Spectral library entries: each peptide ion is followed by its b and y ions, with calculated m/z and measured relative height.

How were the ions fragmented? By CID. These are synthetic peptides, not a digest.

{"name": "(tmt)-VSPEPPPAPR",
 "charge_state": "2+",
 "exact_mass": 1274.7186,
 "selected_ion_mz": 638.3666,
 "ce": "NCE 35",
 "msms": {"269.16": [10, "y5^2+"],"272.17": [110, "y2"],"317.69": [10, "y6^2+"],"329.24": [729, "b1"],"343.21": [20, "y3"],"416.27": [869, "b2"],"440.26": [549, "y4"],"474.25": [10, "y9^2+"],"513.32": [70, "b3"],"537.31": [260, "y5"],"634.37": [80, "y6"],"642.37": [490, "b4"],"739.42": [80, "b5"],"763.41": [30, "y7"],"836.47": [30, "b6"],"860.46": [749, "y8"],"947.49": [999, "y9"],"1004.56": [280, "b8"],"1101.61": [30, "b9"]}}

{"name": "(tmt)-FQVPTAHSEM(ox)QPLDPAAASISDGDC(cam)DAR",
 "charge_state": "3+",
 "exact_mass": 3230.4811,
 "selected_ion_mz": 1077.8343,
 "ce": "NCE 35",
 "msms": {"377.24": [20, "b1"],"505.30": [30, "b2"],"505.78": [30, "b7^2+"],"521.21": [30, "y4"],"549.30": [20, "b8^2+"],"604.37": [80, "b3"],"613.82": [60, "b9^2+"],"654.78": [10, "y13^2+"],"687.34": [70, "b10^2+"],"693.26": [150, "y6"],"703.30": [10, "y14^2+"],"751.37": [230, "b11^2+"],"799.90": [10, "b12^2+"],"802.47": [20, "b5"],"808.29": [20, "y7"],"817.36": [10, "y16^2+"],"856.44": [80, "b13^2+"],"865.89": [60, "y17^2+"],"873.50": [80, "b6"],"895.32": [90, "y8"],"913.95": [999, "b14^2+"],"929.92": [10, "y18^2+"],"962.48": [10, "b15^2+"],"998.00": [70, "b16^2+"],"1003.43": [10, "y19^2+"],"1008.41": [20, "y9"],"1010.56": [90, "b7"],"1033.51": [100, "b17^2+"],"1069.03": [10, "b18^2+"],"1095.44": [60, "y10"],"1097.59": [20, "b8"],"1112.55": [30, "b19^2+"],"1166.47": [60, "y11"],"1180.00": [30, "y22^2+"],"1215.52": [20, "y23^2+"],"1226.64": [20, "b9"],"1237.51": [40, "y12"],"1270.12": [110, "b22^2+"],"1314.57": [20, "y25^2+"],"1356.14": [40, "b24^2+"],"1373.67": [10, "b10"],"1405.60": [470, "y14"],"1428.13": [10, "y27^2+"],"1436.16": [20, "b25^2+"],"1493.67": [60, "b26^2+"],"1501.73": [40, "b11"],"1520.63": [40, "y15"],"1633.71": [10, "y16"],"1730.77": [50, "y17"],"1826.89": [20, "b14"]}}

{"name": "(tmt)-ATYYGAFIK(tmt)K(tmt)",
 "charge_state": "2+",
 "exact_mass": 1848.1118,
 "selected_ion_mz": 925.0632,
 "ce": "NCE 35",
 "msms": {"301.21": [120, "b1"],"376.28": [200, "y1"],"402.26": [210, "b2"],"532.87": [30, "y5^2+"],"561.38": [80, "y6^2+"],"565.32": [370, "b3"],"642.91": [120, "y7^2+"],"724.44": [130, "y8^2+"],"728.38": [390, "b4"],"733.53": [549, "y2"],"737.43": [380, "b9^2+"],"774.96": [280, "y9^2+"],"785.40": [260, "b5"],"846.62": [999, "y3"],"856.44": [340, "b6"],"993.69": [370, "y4"],"1003.51": [350, "b7"],"1064.72": [180, "y5"],"1116.59": [300, "b8"],"1121.74": [799, "y6"],"1284.81": [539, "y7"],"1447.87": [270, "y8"],"1473.85": [220, "b9"],"1548.92": [260, "y9"]}}

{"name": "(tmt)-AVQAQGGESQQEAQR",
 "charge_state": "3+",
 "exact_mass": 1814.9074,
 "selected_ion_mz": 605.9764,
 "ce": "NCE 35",
 "msms": {"175.12": [108, "y1"],"252.13": [12, "y4^2+"],"301.21": [108, "b1"],"303.18": [397, "y2"],"316.16": [60, "y5^2+"],"374.21": [566, "y3"],"380.19": [48, "y6^2+"],"400.28": [325, "b2"],"423.71": [289, "y7^2+"],"488.23": [144, "y8^2+"],"503.26": [710, "y4"],"516.74": [205, "y9^2+"],"528.33": [590, "b3"],"545.25": [313, "y10^2+"],"599.37": [626, "b4"],"631.32": [517, "y5"],"644.80": [84, "y12^2+"],"708.83": [96, "y13^2+"],"727.43": [999, "b5"],"758.36": [108, "y14^2+"],"759.37": [277, "y6"],"784.45": [337, "b6"],"841.47": [169, "b7"],"846.41": [698, "y7"],"970.52": [554, "b8"],"975.45": [48, "y8"],"1032.47": [144, "y9"],"1057.55": [108, "b9"],"1089.49": [156, "y10"],"1185.61": [169, "b10"],"1313.66": [36, "b11"]}}

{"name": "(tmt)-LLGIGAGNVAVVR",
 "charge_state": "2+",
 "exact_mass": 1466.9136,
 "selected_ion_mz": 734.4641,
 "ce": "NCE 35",
 "msms": {"274.19": [10, "y2"],"343.25": [450, "b1"],"373.26": [20, "y3"],"444.29": [50, "y4"],"456.34": [380, "b2"],"513.36": [649, "b3"],"543.36": [30, "y5"],"626.44": [440, "b4"],"657.40": [30, "y6"],"683.47": [250, "b5"],"714.43": [180, "y7"],"754.50": [140, "b6"],"785.46": [150, "y8"],"811.52": [60, "b7"],"842.48": [889, "y9"],"925.57": [170, "b8"],"955.57": [200, "y10"],"1012.59": [999, "y11"],"1024.64": [120, "b9"],"1095.67": [140, "b10"],"1125.67": [829, "y12"],"1194.74": [160, "b11"],"1293.81": [140, "b12"]}}

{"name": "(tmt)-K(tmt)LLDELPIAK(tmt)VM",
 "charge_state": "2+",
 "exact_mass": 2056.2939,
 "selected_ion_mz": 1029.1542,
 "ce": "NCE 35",
 "msms": {"500.82": [10, "y7^2+"],"585.88": [20, "b6^2+"],"587.43": [180, "b1"],"606.38": [90, "y3"],"634.40": [20, "b7^2+"],"677.42": [110, "y4"],"690.95": [20, "b8^2+"],"700.51": [120, "b2"],"726.47": [20, "b9^2+"],"790.51": [20, "y5"],"813.60": [120, "b3"],"887.56": [330, "y6"],"905.09": [999, "b10^2+"],"928.62": [829, "b4"],"954.63": [370, "b11^2+"],"1000.64": [170, "y7"],"1057.67": [210, "b5"],"1129.69": [410, "y8"],"1170.75": [260, "b6"],"1244.71": [110, "y9"],"1267.80": [30, "b7"],"1357.80": [90, "y10"],"1380.89": [90, "b8"],"1451.92": [80, "b9"],"1470.88": [110, "y11"]}}

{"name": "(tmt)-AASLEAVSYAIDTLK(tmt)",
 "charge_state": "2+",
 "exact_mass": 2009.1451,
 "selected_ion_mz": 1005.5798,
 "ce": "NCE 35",
 "msms": {"301.21": [70, "b1"],"372.24": [120, "b2"],"376.28": [360, "y1"],"459.28": [200, "b3"],"489.36": [160, "y2"],"526.81": [10, "y7^2+"],"570.33": [20, "y8^2+"],"572.36": [220, "b4"],"590.41": [759, "y3"],"619.86": [50, "y9^2+"],"655.38": [20, "y10^2+"],"701.40": [529, "b5"],"705.43": [310, "y4"],"719.90": [30, "y11^2+"],"772.44": [529, "b6"],"776.45": [40, "y12^2+"],"818.52": [250, "y5"],"819.96": [110, "y13^2+"],"855.48": [40, "y14^2+"],"871.51": [999, "b7"],"889.56": [350, "y6"],"958.54": [350, "b8"],"1052.62": [240, "y7"],"1121.60": [110, "b9"],"1139.65": [739, "y8"],"1192.64": [290, "b10"],"1238.72": [290, "y9"],"1305.73": [200, "b11"],"1309.76": [360, "y10"],"1420.75": [420, "b12"],"1438.80": [250, "y11"],"1521.80": [100, "b13"],"1551.88": [70, "y12"],"1634.88": [90, "b14"],"1638.92": [90, "y13"],"1709.95": [70, "y14"]}}

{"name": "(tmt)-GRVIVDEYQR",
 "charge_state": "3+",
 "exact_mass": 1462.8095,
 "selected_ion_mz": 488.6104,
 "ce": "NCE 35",
 "msms": {"175.12": [40, "y1"],"222.15": [50, "b2^2+"],"271.68": [10, "b3^2+"],"287.19": [10, "b1"],"303.18": [10, "y2"],"328.23": [30, "b4^2+"],"377.76": [20, "b5^2+"],"435.27": [999, "b6^2+"],"466.24": [100, "y3"],"499.80": [150, "b7^2+"],"581.33": [190, "b8^2+"],"595.28": [320, "y4"],"645.36": [250, "b9^2+"],"655.45": [110, "b4"],"710.31": [120, "y5"],"809.38": [60, "y6"],"922.46": [10, "y7"],"998.58": [10, "b7"],"1021.53": [10, "y8"],"1161.65": [10, "b8"]}}

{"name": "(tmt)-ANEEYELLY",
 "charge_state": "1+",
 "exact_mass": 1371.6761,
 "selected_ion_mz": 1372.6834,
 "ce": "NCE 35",
 "msms": {"415.25": [10, "b2"],"544.29": [60, "b3"],"673.34": [160, "b4"],"836.40": [170, "b5"],"965.44": [679, "b6"],"1078.53": [959, "b7"],"1191.61": [999, "b8"]}}

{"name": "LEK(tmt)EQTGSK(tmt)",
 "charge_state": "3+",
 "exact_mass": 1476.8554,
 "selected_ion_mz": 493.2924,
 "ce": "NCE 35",
 "msms": {"232.16": [15, "y2^2+"],"243.13": [118, "b2"],"260.67": [15, "y3^2+"],"300.70": [132, "b3^2+"],"311.19": [44, "y4^2+"],"365.22": [118, "b4^2+"],"375.22": [88, "y5^2+"],"376.28": [264, "y1"],"429.25": [338, "b5^2+"],"439.74": [59, "y6^2+"],"463.31": [382, "y2"],"479.77": [397, "b6^2+"],"508.28": [59, "b7^2+"],"520.33": [999, "y3"],"551.80": [44, "b8^2+"],"600.39": [191, "b3"],"618.37": [367, "y7^2+"],"621.38": [881, "y4"],"682.89": [29, "y8^2+"],"729.43": [191, "b4"],"749.44": [44, "y5"],"857.49": [44, "b5"]}}

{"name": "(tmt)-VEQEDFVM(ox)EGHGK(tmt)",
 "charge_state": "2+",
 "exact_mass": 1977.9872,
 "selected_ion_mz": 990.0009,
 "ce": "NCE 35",
 "msms": {"329.24": [70, "b1"],"376.28": [80, "y1"],"433.30": [210, "y2"],"458.28": [170, "b2"],"501.77": [20, "y7^2+"],"570.36": [90, "y3"],"586.34": [90, "b3"],"627.38": [310, "y4"],"715.38": [150, "b4"],"756.42": [130, "y5"],"761.36": [10, "y11^2+"],"773.86": [20, "b11^2+"],"802.37": [30, "b12^2+"],"825.89": [40, "y12^2+"],"830.41": [999, "b5"],"903.46": [180, "y6"],"977.48": [110, "b6"],"1002.52": [30, "y7"],"1076.55": [300, "b7"],"1149.59": [390, "y8"],"1223.58": [50, "b8"],"1264.62": [100, "y9"],"1352.62": [160, "b9"],"1393.66": [40, "y10"],"1409.65": [40, "b10"],"1521.72": [40, "y11"],"1546.70": [90, "b11"],"1603.73": [40, "b12"],"1650.76": [50, "y12"]}}